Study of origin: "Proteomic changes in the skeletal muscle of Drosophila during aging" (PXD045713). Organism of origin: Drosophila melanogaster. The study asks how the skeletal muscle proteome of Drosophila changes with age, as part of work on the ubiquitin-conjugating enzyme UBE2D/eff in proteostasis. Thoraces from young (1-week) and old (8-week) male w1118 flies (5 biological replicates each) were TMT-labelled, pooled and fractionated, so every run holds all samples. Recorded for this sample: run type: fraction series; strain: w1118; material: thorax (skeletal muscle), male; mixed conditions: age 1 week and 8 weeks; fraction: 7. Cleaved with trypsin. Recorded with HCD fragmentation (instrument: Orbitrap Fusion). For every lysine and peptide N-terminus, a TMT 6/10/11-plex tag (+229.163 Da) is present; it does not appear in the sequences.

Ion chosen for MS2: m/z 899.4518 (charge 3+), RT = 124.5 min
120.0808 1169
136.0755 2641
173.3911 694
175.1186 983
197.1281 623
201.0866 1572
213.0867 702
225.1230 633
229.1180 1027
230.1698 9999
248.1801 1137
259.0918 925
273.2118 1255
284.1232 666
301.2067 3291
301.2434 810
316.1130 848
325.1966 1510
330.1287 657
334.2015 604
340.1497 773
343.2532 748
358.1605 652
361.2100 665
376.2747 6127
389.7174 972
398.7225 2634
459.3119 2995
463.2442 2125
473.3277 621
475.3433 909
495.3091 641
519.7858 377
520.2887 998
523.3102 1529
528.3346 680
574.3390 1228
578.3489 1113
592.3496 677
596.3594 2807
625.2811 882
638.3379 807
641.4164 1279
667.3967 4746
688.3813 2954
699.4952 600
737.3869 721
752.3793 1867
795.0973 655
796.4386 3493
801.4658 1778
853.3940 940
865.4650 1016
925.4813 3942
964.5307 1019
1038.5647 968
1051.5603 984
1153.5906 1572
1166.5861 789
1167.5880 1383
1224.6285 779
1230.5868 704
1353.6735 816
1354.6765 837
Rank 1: APPTAEELDAELDSYINDM[+15.9949]K (high)
PTMs: oxidation on M19 | Monoisotopic mass: 2695.3304 Da | Mass error: +1.2 ppm | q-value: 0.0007 | Order taken from the database: D13-Y15
Peak labels:
136.0755,immonium Y
201.0866,int AE
229.1180,int LD
230.1698,tag ion
259.0918,int EE
273.2118,a1
301.2067,b1
316.1130,int DAE
330.1287,int AEE
340.1497,int ELD-H2O
358.1605,int ELD
376.2747,y1
459.3119,y2-CH4SO
495.3091,b3
523.3102,y2
574.3390,y3-CH4SO
578.3489,b4-H2O
596.3594,b4
625.2811,int PPTAEE
638.3379,y3
667.3967,b5
688.3813,y4-CH4SO
752.3793,y4
796.4386,b6
801.4658,y5-CH4SO
865.4650,y5
925.4813,b7
964.5307,y6-CH4SO
1038.5647,b8
1051.5603,y7-CH4SO
1153.5906,b9
1166.5861,y8-CH4SO
1224.6285,b10
1230.5868,y8
1353.6735,b11
1354.6765,b11 isotope